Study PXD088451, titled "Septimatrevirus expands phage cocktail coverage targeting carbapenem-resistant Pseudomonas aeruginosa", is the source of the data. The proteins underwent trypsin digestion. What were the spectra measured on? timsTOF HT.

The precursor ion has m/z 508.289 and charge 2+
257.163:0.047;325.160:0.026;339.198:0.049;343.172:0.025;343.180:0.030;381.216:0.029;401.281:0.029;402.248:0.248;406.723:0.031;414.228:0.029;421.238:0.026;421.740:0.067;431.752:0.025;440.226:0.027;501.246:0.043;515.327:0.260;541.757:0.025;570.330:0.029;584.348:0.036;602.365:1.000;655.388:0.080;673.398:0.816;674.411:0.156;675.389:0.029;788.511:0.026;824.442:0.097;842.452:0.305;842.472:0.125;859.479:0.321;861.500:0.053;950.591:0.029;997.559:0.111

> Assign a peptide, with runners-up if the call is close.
{"GVWASLGAVR": "almost certain, 99%"}

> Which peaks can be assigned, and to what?
257.16 (y2-17) | 325.16 (b3-18) | 343.18 (b3) | 402.25 (y4) | 421.24 (y8-18^2) | 501.25 (b5) | 515.33 (y5) | 584.35 (y6-18) | 602.37 (y6) | 655.39 (y7-18) | 673.40 (y7) | 842.45 (y8-17) | 859.48 (y8)

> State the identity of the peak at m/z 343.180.
It is b3 at m/z 343.180: the first 3 residues (GVW), charge 1+.

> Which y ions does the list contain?
y4, y5, y6, y7 and y8.

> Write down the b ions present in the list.
b3 and b5.